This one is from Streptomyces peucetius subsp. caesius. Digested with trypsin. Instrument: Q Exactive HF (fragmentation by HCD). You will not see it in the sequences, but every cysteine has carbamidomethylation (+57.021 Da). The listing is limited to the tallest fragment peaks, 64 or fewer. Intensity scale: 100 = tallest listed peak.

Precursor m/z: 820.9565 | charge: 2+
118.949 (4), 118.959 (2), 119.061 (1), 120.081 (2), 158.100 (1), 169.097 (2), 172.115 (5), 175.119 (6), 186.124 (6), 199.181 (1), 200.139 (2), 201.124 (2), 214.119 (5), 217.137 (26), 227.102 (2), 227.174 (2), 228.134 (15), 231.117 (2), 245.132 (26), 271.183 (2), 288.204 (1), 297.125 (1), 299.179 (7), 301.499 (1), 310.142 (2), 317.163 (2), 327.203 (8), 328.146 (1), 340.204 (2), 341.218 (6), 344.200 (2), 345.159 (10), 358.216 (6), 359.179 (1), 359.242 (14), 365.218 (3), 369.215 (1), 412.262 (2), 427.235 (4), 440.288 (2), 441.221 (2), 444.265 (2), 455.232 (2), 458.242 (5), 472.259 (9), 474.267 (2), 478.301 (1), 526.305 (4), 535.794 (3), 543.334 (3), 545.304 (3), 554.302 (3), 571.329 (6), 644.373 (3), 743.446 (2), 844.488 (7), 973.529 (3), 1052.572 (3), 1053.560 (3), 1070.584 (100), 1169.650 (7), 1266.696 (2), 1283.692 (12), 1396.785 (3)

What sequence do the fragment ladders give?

Precursor record: m/z 820.9565 | charge 2+ | neutral mass 1639.898 Da.

y series, read from the C-terminus, beginning at water plus a proton (19.018):
y1 175.119: +156.101 = R
y2 288.204: +113.085 = L/I
y3 359.242: +71.038 = A
y4 474.267: +115.025 = D
y5 545.304: +71.037 = A
y6 644.373: +99.069 = V
y7 743.446: +99.073 = V
y8 844.488: +101.042 = T
y9 973.529: +129.041 = E
y10 1070.584: +97.055 = P
y11 1169.650: +99.066 = V
y12 1283.692: +114.042 = N
y13 1396.785: +113.093 = L/I
The gap from the last y ion to the whole peptide (MH+) is 244.12, which corresponds to a gap that fits F + P, or L/I + M (order open)

b series (read from the N-terminus; start 1.007, a proton):
b2 245.132: +244.125 = a gap that fits F + P, or L/I + M (order open)
b3 358.216: +113.084 = L/I
b4 472.259: +114.043 = N
b5 571.329: +99.070 = V

Together the steps give [gap 244.125]LNVPETVVADALR, with each open stretch written as its mass. Each L may be isoleucine.

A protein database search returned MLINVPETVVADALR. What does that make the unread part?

Gap 244.125 -> ML (244.125)
Calculated mass 1639.897 Da; observed 1639.898 Da.

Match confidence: high
Assigned peaks:
y1	175.119
internal NV-CO	186.124
internal LI-CO	199.181
internal IN-CO	200.139
internal TV	201.124
internal NV	214.119
a2	217.137
internal PE	227.102
internal LI	227.174
internal IN	228.134
b2	245.132
y2	288.204
internal INV	327.203
b3-H2O	340.204
internal LIN	341.218
b3	358.216
y3	359.242
internal LINV	440.288
a4	444.265
b4-NH3	455.232
b4	472.259
y4	474.267
y10^2+	535.794
a5	543.334
y5	545.304
b5-NH3	554.302
b5	571.329
y6	644.373
y7	743.446
y8	844.488
y9	973.529
y10-H2O	1052.572
y10-NH3	1053.560
y10	1070.584
y11	1169.650
y12	1283.692
y13	1396.785